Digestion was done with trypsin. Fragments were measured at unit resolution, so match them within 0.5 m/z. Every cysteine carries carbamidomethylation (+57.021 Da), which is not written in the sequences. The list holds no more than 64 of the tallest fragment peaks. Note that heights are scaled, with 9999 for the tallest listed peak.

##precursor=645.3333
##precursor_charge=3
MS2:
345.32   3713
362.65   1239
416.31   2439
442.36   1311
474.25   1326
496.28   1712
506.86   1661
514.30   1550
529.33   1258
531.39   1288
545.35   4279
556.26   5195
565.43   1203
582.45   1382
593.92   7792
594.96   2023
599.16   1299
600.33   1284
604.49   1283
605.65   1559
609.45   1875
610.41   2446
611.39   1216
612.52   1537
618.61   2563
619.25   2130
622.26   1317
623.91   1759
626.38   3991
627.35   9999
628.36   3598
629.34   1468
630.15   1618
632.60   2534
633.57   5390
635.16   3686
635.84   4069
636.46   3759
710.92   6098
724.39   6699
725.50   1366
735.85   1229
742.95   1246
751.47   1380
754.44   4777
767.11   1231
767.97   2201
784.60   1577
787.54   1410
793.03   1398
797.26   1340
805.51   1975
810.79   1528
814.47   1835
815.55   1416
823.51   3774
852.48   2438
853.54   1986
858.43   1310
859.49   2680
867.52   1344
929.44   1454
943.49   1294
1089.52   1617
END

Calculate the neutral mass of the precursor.
1932.978 Da, i.e. (m/z − 1.00728) × 3.

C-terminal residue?
R = arginine.

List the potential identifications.
EALLSPLVVCQPSMSFR
Posterior probability: 99%

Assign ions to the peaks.
627.35: y5, 724.39: y6, 852.48: y7, 506.86: y8++, 556.26: y9++, 710.92: y12++, 754.44: y13++, 867.52: y15++, 514.30: b5, 823.51: b8, 496.28: b5-H2O, 805.51: b8-H2O, 628.36: y5 13C, 725.50: y6 13C

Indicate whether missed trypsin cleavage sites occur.
There are none.

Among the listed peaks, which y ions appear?
y5, y6, y7, y8, y9, y12, y13 and y15.

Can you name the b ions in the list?
b5 and b8.

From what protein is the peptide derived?
Netrin receptor UNC5 (CGI_10007830, K1PTE7), residues 275 to 291; it is shared, with other genes numbering 2.